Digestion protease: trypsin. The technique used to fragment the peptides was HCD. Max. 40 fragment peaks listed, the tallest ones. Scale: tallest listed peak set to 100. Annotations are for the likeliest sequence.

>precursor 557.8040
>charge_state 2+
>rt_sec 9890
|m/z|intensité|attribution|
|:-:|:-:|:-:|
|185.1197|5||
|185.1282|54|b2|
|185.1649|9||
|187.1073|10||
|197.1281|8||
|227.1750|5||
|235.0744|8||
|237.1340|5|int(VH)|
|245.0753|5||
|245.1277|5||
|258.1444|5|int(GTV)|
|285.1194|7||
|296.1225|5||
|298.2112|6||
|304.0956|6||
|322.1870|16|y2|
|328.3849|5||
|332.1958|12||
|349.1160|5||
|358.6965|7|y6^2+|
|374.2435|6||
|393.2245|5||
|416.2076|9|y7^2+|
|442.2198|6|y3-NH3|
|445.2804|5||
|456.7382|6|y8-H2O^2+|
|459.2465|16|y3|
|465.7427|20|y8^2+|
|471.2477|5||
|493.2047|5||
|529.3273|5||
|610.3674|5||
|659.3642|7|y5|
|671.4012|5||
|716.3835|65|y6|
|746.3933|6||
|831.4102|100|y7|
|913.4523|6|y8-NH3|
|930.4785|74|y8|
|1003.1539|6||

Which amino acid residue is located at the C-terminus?
The residue is arginine (R).

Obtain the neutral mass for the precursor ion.
The calculation (m/z − 1.00728) × 2 returns 1113.593 Da.

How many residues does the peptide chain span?
It has 10 residues.

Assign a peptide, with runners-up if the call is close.
ALVDGTVHFR 99%

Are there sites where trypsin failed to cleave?
The peptide contains none.

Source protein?
Large ribosomal subunit protein bL27 (rpmA, Q8KCB7), residues 61 to 70.